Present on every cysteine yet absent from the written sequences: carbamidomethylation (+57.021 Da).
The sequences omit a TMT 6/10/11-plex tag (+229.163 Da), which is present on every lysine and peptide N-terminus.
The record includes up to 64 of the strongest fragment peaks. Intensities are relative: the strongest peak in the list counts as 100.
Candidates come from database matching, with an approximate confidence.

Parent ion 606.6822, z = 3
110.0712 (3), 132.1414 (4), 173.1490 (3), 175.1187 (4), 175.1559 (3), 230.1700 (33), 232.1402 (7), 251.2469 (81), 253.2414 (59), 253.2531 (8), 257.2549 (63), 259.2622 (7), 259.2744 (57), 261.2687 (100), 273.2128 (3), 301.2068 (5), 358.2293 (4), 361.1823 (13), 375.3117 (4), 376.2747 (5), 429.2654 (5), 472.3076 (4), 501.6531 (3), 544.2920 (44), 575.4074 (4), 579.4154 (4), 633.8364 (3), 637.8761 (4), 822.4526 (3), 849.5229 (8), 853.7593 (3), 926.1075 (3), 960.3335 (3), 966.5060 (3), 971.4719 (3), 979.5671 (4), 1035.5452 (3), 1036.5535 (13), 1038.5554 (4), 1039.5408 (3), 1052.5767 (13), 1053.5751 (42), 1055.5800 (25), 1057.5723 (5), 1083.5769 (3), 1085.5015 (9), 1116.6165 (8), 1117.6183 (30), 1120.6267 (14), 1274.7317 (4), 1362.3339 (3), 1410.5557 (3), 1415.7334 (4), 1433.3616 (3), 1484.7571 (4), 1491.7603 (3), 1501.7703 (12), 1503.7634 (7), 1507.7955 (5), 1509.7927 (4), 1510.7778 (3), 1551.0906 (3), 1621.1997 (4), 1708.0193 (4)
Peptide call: AGADPNSQDKK
Conf.: highly likely, 90%
Mods: only the fixed ones
Chemical formula: C69[13C]12H135N18[15N]3O25
Error: -0.2 ppm
Share of listed intensity explained: 14%
Bonds covered: 6 of 10
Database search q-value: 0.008
Protein's organism: Mytilus galloprovincialis
Neutral mass: 1817.025 Da
Stretches of unproven order: P5-D9
Ions assigned:
110.0712 3 ?
132.1414 4 ?
173.1490 3 ?
175.1187 4 ?
175.1559 3 ?
230.1700 33 intact tag
232.1402 7 ?
251.2469 81 ?
253.2414 59 ?
253.2531 8 ?
257.2549 63 ?
259.2622 7 ?
259.2744 57 ?
261.2687 100 ?
273.2128 3 a1+
301.2068 5 b1+
358.2293 4 b2+
361.1823 13 ?
375.3117 4 ?
376.2747 5 y1+
429.2654 5 b3+
472.3076 4 ?
501.6531 3 ?
544.2920 44 b4+
575.4074 4 ?
579.4154 4 ?
633.8364 3 ?
637.8761 4 y7++
822.4526 3 ?
849.5229 8 ?
853.7593 3 ?
926.1075 3 ?
960.3335 3 ?
966.5060 3 ?
971.4719 3 ?
979.5671 4 ?
1035.5452 3 ?
1036.5535 13 ?
1038.5554 4 ?
1039.5408 3 ?
1052.5767 13 ?
1053.5751 42 ?
1055.5800 25 ?
1057.5723 5 ?
1083.5769 3 ?
1085.5015 9 b9+
1116.6165 8 ?
1117.6183 30 ?
1120.6267 14 ?
1274.7317 4 ?
1362.3339 3 ?
1410.5557 3 ?
1415.7334 4 ?
1433.3616 3 ?
1484.7571 4 ?
1491.7603 3 ?
1501.7703 12 ?
1503.7634 7 ?
1507.7955 5 ?
1509.7927 4 ?
1510.7778 3 ?
1551.0906 3 ?
1621.1997 4 ?
1708.0193 4 ?

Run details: The sample derives from Mytilus galloprovincialis. Gill proteins extracted in urea/thiourea/CHAPS, pooled (4 gills), acetone-precipitated, reduced, alkylated, trypsin-digested, TMT6plex-labelled, high-pH reversed-phase fractionated (8 fractions); nanoLC-MS/MS on an LTQ Orbitrap Elite. The sample: run type: fraction series; material: gills; mixed conditions: control, solvent control (acetone) and TDCPP 10 µg/L at 7 and 28 days; extract: high pH reversed-phase peptide fraction; fraction: fraction 4. The proteins underwent trypsin digestion. Instrument | LTQ Orbitrap Elite.